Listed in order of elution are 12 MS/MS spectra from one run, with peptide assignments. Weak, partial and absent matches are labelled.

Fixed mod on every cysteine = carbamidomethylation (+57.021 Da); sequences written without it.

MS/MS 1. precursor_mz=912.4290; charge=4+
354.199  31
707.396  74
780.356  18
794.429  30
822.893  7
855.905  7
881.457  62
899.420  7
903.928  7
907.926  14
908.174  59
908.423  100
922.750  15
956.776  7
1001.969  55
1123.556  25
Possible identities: {"LDGGKGHN[Deamidated]GGGGVDFFKPHETTNAEGNASSPHNLAR": 0.50}
Assigned peaks: 354.199 y6(2+) | 707.396 y6 | 780.356 b8 | 794.429 y7 | 822.893 b17(2+) | 881.457 y8 | 899.420 y25(3+) | 907.926 precursor-H2O(4+) | 908.174 precursor-NH3(4+) | 908.423 precursor-NH3(4+) iso1 | 922.750 b28(3+) | 1001.969 y19(2+) | 1123.556 y11

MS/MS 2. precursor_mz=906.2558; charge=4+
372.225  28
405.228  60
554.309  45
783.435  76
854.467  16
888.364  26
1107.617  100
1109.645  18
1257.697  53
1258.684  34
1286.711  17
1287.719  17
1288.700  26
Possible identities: {"VNIELDRVAVVEKPVEKPVEQAAPGVAPASGVPGAK picked at isotope +1": 0.60}
Assigned peaks: 372.225 y4 | 554.309 y13(2+) | 783.435 y9 | 854.467 y10 | 1107.617 y13 | 1109.645 b10 | 1257.697 b23(2+)

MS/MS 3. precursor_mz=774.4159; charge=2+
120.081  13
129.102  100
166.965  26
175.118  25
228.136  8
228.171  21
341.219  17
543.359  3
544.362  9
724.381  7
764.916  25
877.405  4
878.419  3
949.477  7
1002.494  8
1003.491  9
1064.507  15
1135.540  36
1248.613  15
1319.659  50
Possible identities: {"VKALADAAREGGLEF picked at isotope +1": 0.90}
Chemical formula: C68H111N19O22 | From protein: Large ribosomal subunit protein uL18 (rplR, Q88QL9) | Organism: Pseudomonas putida
Assigned peaks: 120.081 imm(F) | 228.136 internal GGL | 228.171 b2 | 724.381 y14(2+) | 764.916 precursor-H2O(2+) | 949.477 y9 | 1064.507 y10 | 1135.540 y11 | 1248.613 y12 | 1319.659 y13

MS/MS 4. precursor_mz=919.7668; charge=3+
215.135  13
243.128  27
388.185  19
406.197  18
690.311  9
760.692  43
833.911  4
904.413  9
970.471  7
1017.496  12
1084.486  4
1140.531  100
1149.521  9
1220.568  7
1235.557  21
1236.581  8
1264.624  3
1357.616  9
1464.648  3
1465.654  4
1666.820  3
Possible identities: {"ELYAPGADSGEPIVHAEGEECGLVTR picked at isotope +1": 0.90}
Chemical formula: C117H182N32O43S | From protein: XRE family transcriptional regulator (PP_2884, Q88IW5) | Organism: Pseudomonas putida
Assigned peaks: 388.185 b3-H2O | 406.197 b3 | 833.911 y15(2+) | 904.413 b9 | 970.471 y18(2+) | 1140.531 y22(2+) | 1149.521 y10 | 1220.568 y11 | 1357.616 y12 | 1666.820 y15

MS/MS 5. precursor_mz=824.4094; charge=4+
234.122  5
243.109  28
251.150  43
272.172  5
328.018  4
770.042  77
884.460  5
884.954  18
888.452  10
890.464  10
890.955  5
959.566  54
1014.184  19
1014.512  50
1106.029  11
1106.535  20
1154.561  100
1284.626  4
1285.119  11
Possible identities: {"GNALVGVNPYPPTMIGYNTHNQNPPRDLDK picked at isotope +2": 0.55}
Assigned peaks: 243.109 b3 | 770.042 y20(3+) | 1106.029 b21(2+) | 1106.535 b21(2+) iso1 | 1154.561 y20(2+) | 1284.626 y22(2+) | 1285.119 y22(2+) iso1

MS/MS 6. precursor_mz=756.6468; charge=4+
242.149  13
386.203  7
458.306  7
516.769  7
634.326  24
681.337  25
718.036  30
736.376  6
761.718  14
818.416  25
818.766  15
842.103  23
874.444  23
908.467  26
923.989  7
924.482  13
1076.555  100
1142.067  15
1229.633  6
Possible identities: {"LSGQLAAVMPAHVIYPQVDNQPAGFSRR picked at isotope +1": 0.90}
Chemical formula: C134H212N40O38S | From protein: Beta-hexosaminidase (nagZ, Q88KZ4) | Organism: Pseudomonas putida
Assigned peaks: 242.149 internal QL | 386.203 b4 | 516.769 y9(2+) | 718.036 y19(3+) | 736.376 y13(2+) | 761.718 y20(3+) | 818.416 y22(3+) | 842.103 y23(3+) | 874.444 y15(2+) | 923.989 y16(2+) | 924.482 y16(2+) iso1 | 1076.555 y19(2+) | 1142.067 y20(2+) | 1229.633 b24(2+)

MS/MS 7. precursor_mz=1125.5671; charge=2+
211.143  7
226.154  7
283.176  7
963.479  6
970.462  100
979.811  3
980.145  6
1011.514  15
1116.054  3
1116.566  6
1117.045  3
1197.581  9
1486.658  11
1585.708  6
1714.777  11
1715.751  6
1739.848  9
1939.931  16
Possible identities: {"LPVPKEVCEAYGVEGLEFGR picked at isotope +1": 0.90}
Chemical formula: C101H157N25O31S | From protein: NADP-dependent malic enzyme (maeB, Q88CU5) | Organism: Pseudomonas putida
Assigned peaks: 211.143 b2 | 226.154 internal PK | 963.479 y9 | 970.462 y17(2+) | 1116.054 precursor-H2O(2+) | 1116.566 precursor-NH3(2+) | 1197.581 y11 | 1486.658 y13 | 1585.708 y14 | 1714.777 y15 | 1939.931 y17

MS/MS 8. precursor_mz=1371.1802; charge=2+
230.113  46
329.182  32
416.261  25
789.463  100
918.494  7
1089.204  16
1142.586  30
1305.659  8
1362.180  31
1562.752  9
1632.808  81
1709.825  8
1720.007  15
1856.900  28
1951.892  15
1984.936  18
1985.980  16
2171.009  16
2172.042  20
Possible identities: {"TQVLQWQFFEQYSHEPYIAVAR picked at isotope +1": 0.99}
Chemical formula: C129H182N32O35 | From protein: Glutathione S-transferase family protein (PP_1821, Q88LV6) | Organism: Pseudomonas putida
Assigned peaks: 230.113 b2 | 329.182 b3 | 416.261 y4 | 789.463 y7 | 918.494 y8 | 1142.586 y10 | 1305.659 y11 | 1362.180 precursor-NH3(2+) | 1562.752 y13 | 1709.825 y14 | 1856.900 y15 | 1951.892 b15 | 1984.936 y16 | 2171.009 y17

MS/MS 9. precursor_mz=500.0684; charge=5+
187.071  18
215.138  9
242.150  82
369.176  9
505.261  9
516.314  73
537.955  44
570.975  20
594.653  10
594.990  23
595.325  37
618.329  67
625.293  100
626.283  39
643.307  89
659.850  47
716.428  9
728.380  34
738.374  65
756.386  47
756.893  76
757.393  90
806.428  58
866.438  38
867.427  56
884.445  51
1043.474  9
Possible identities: {"LTDAEIAAVVGHEIAHALREHSR picked at isotope +1": 0.90}
Chemical formula: C107H175N35O34 | From protein: Peptidase M48 domain-containing protein (PP_0759, Q88PT9) | Organism: Pseudomonas putida
Assigned peaks: 215.138 b2 | 242.150 internal AAV | 537.955 y14(3+) | 570.975 y15(3+) | 594.653 y16(3+) | 594.990 y16(3+) iso1 | 595.325 y10(2+) | 618.329 y17(3+) | 659.850 y11(2+) | 728.380 y12(2+) | 756.893 y13(2+) | 757.393 y13(2+) iso1 | 806.428 y14(2+)

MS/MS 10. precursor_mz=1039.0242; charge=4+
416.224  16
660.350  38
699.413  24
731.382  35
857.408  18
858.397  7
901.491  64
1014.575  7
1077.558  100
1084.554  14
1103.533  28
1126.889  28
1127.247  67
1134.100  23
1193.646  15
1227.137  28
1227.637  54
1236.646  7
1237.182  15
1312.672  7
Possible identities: {"GQSLMQKPPVESMDGLWLPHERETVGSFLGLAMIGSPR picked at isotope +2": 0.30, "GQ[Deamidated]SLMQKPPVESMDGLWLPHERETVGSFLGLAMIGSPR picked at isotope +1": 0.15, "GQSLMQ[Deamidated]KPPVESMDGLWLPHERETVGSFLGLAMIGSPR picked at isotope +1": 0.15}
Deamidation and a 13C precursor both add about 1 Da.
Assigned peaks, taking the likeliest candidate: 416.224 y4 | 660.350 y6 | 731.382 y7 | 901.491 y9 | 1014.575 y10 | 1077.558 y20(2+) | 1134.100 y21(2+) | 1227.137 y22(2+) | 1227.637 y22(2+) iso1

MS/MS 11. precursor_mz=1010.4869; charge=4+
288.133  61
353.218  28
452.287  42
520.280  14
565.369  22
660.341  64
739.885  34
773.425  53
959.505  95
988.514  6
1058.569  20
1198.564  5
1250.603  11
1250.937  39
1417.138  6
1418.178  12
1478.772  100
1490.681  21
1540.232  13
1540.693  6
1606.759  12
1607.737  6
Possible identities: {"TWSAMFTYTLGGHALMLGHQQVGDDGGFVWLNQGSVR picked at isotope +2": 0.55}
Assigned peaks: 288.133 b2 | 660.341 y6 | 773.425 y7 | 959.505 y8 | 1058.569 y9 | 1250.603 y35(3+) | 1250.937 y35(3+) iso1 | 1418.178 y27(2+) | 1606.759 y15

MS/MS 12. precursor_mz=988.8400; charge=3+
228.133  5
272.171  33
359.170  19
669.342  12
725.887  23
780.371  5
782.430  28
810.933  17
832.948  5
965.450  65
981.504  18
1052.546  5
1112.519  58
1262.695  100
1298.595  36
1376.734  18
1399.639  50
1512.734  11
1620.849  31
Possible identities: {"ALLDKHMGDKDLLLTWFGQFMTEPR picked at isotope +2": 0.90}
Chemical formula: C135H208N34O37S2 | From protein: JmjC domain-containing protein (PP_4017, Q88FR6) | Organism: Pseudomonas putida
Assigned peaks: 272.171 y2 | 669.342 b12(2+) | 725.887 b13(2+) | 780.371 y6 | 782.430 b14(2+) | 832.948 b15(2+) | 965.450 y8 | 1112.519 y9 | 1298.595 y10 | 1399.639 y11 | 1512.734 y12

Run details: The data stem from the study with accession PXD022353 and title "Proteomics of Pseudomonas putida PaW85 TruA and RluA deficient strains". Species sampled: Pseudomonas putida KT2440. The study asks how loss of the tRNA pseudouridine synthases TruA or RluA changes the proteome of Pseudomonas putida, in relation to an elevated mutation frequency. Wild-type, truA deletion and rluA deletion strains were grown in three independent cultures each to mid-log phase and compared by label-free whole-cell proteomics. The sample: strain: PaW85 (KT2440 isogenic); material: whole cells; genotype: truA deletion; medium: M9 glucose + casamino acids; time: mid-log phase. For digestion, trypsin was used. These spectra were measured on LTQ Orbitrap XL.